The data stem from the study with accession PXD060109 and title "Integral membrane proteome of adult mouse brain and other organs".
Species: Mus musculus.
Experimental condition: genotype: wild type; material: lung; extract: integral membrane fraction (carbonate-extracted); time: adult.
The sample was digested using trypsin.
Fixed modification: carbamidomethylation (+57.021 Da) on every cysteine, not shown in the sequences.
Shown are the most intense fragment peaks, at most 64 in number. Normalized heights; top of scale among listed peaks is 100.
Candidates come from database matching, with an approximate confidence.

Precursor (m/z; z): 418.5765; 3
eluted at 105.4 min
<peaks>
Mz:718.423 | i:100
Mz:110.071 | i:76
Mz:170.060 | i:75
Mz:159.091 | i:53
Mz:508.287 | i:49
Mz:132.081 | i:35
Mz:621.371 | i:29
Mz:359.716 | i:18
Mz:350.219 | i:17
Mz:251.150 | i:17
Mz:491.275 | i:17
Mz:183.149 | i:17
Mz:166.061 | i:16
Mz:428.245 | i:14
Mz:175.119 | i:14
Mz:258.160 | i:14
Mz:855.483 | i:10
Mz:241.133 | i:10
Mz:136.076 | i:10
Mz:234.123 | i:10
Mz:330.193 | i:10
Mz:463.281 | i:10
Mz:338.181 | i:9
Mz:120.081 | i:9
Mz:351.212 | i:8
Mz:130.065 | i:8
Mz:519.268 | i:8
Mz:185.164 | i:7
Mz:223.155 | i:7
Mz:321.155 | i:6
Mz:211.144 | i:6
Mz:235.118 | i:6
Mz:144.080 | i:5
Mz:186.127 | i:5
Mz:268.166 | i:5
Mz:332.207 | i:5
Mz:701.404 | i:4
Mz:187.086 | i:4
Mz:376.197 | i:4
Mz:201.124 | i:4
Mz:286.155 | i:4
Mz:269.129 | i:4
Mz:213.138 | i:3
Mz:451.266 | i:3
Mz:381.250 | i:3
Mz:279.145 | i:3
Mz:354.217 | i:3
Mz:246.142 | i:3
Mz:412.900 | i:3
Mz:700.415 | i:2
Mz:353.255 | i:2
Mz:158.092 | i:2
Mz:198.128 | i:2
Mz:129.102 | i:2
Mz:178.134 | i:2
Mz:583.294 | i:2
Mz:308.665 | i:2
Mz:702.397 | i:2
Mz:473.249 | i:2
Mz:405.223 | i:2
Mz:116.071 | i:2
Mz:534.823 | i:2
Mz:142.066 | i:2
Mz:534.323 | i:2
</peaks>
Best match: WVIHPLGLYR [0.99]
Calculated mass: 1252.7081 Da | Mass error: -0.3 ppm | Intensity explained: 63% | Protein: Band 3 anion transport protein (Slc4a1, P04919) | Species: Mus musculus
Fragment ions: [(110.07, "immonium H"), (136.08, "immonium Y"), (158.09, "y1-17"), (159.09, "immonium W"), (175.12, "y1"), (183.15, "int. PL-28"), (211.14, "int. PL"), (223.16, "int. IH-28"), (235.12, "int. HP"), (251.15, "int. IH"), (258.16, "a2"), (268.17, "int. PLG"), (286.16, "b2"), (321.16, "y2-17"), (338.18, "y2"), (350.22, "int. VIH"), (359.72, "y6^2"), (381.25, "int. PLGL"), (405.22, "int. HPLG"), (412.90, "precursor-17^3"), (428.25, "y7^2"), (451.27, "y3"), (508.29, "y4"), (534.32, "y9^2"), (534.82, "y9^2 M+1"), (621.37, "y5"), (701.40, "y6-17"), (718.42, "y6"), (855.48, "y7")]